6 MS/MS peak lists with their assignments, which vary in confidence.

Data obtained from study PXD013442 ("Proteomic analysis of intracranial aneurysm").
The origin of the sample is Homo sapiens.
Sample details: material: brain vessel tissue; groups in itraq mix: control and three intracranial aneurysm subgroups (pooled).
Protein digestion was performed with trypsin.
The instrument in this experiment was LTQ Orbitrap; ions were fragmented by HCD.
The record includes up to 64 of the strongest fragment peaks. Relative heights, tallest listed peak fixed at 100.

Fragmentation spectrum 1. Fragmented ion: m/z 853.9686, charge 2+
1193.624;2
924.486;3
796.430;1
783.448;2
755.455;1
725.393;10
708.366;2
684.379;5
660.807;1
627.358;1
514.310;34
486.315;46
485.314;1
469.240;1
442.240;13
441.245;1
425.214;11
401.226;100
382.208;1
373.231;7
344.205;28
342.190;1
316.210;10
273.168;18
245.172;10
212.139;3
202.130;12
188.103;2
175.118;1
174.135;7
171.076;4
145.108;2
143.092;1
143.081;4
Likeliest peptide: (+144.10)-GAAGLP(+15.99)GVAGAP(+15.99)GLP(+15.99)GPR
Confidence: 70%
Could also be: -
Fragment matches: 175.12: y1; 442.24: y4; 725.39: y7; 796.43: y8; 924.49: y10; 1193.62: y13; 202.13: b1; 273.17: b2; 344.21: b3; 401.23: b4; 514.31: b5; 627.36: b6; 684.38: b7; 783.45: b8; 425.21: y4-17; 708.37: y7-17; 174.14: a1; 245.17: a2; 316.21: a3; 373.23: a4; 486.32: a5; 755.46: a8; 143.08: int AA; 171.08: int P(+15.99)G; 469.24: int P(+15.99)GVAGA; 145.11: whole tag

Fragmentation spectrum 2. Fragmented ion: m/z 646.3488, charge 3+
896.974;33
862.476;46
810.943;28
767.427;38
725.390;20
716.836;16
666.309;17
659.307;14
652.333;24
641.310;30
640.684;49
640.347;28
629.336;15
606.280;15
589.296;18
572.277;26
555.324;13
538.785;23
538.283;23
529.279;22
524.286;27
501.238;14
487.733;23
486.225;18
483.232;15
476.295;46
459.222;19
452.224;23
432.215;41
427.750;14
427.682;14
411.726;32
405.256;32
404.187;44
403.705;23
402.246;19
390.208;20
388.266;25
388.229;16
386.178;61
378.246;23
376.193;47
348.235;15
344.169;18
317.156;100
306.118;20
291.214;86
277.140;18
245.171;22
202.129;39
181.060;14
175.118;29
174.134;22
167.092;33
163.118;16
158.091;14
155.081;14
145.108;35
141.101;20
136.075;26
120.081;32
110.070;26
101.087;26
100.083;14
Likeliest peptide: no peptide assigned

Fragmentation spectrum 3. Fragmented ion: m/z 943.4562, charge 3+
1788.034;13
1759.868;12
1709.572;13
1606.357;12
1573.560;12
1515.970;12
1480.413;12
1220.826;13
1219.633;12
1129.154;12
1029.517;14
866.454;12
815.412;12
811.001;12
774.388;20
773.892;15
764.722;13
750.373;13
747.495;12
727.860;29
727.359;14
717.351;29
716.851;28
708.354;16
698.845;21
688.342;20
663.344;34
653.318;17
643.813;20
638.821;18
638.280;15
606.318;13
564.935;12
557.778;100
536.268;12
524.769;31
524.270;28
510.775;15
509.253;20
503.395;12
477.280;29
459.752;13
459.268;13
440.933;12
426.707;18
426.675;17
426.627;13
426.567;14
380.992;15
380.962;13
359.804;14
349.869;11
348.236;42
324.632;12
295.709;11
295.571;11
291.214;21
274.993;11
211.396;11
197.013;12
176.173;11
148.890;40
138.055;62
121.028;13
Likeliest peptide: (+144.10)-GESGNK(+144.10)GEP(+15.99)GSAGPQGPP(+15.99)GPSGEEGK(+144.10)
Confidence: 35%
Could also be: -
Fragment matches: 291.21: y1; 348.24: y2; 477.28: y3; 606.32: y4; 663.34: y5; 750.37: y6; 509.25: y9^2; 557.78: y10^2; 698.85: y13^2; 727.36: y14^2; 459.75: b7^2; 524.27: b8^2; 688.34: b12^2; 716.85: b13^2; 459.27: y3-18; 1029.52: b8-18; 643.81: b11-18^2; 524.77: b8^2 M+1; 717.35: b13^2 M+1

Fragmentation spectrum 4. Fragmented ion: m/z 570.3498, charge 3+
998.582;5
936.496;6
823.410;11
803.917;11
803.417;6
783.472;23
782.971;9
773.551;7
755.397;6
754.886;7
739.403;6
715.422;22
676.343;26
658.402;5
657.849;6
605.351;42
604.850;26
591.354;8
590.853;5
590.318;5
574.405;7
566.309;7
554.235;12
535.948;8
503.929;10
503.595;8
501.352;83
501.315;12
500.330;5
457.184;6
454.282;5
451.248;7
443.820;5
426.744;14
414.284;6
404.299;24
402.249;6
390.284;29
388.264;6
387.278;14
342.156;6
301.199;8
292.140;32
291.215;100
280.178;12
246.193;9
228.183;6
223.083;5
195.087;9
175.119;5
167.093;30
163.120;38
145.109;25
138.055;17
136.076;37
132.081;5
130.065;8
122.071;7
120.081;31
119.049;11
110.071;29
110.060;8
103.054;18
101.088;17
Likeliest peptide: (+144.10)-Q(-17.03)SGLYFIK(+144.10)PLK(+144.10)
Confidence: 70%
Could also be: -
Fragment matches: 291.22: y1; 404.30: y2; 501.35: y3; 773.55: y4; 387.28: y4^2; 443.82: y5^2; 676.34: b5; 823.41: b6; 936.50: b7; 604.85: b8^2; 120.08: imm(F); 136.08: imm(Y); 145.11: whole tag

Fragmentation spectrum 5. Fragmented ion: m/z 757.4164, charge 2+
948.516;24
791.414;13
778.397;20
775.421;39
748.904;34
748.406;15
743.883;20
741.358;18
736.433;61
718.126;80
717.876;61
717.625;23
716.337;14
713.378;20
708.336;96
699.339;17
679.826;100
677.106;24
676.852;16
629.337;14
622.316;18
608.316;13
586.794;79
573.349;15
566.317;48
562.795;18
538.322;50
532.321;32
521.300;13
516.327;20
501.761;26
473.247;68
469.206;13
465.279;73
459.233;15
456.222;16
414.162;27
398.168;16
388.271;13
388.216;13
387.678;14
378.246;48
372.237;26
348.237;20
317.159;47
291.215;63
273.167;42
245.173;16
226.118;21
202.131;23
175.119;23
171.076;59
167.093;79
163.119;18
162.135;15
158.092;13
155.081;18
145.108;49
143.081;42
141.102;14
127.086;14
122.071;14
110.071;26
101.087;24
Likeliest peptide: (+144.10)-QVH(+57.02)PDTGISSK(+144.10)
Confidence: 75%
Could also be: -
Fragment matches: 291.22: y1; 378.25: y2; 465.28: y3; 736.43: y6; 948.52: y8; 273.17: b1; 372.24: b2; 566.32: b3; 778.40: b5; 562.80: y9-18^2; 245.17: a1; 538.32: a3; 748.41: precursor-18^2; 748.90: precursor-17^2; 110.07: imm(H); 145.11: whole tag

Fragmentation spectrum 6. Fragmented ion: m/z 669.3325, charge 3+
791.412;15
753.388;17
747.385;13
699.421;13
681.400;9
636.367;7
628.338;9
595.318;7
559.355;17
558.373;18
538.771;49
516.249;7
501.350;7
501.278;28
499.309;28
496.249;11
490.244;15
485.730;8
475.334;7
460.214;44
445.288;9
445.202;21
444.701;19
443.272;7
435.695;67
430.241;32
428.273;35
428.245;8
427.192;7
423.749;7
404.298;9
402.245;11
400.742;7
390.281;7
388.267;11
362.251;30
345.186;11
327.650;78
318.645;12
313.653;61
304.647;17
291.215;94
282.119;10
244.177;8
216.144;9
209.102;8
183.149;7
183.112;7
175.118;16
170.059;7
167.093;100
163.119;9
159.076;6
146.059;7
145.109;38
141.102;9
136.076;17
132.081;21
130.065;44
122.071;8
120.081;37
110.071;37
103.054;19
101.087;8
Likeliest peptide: (+144.10)-AEDH(+57.02)FSVIDFNQNIR
Confidence: 60%
Could also be: -
Fragment matches: 175.12: y1; 402.25: y3; 791.41: y6; 216.14: b1; 345.19: b2; 460.21: b3; 327.65: b4^2; 444.70: b6^2; 318.65: b4-18^2; 435.70: b6-18^2; 110.07: imm(H); 120.08: imm(F); 145.11: whole tag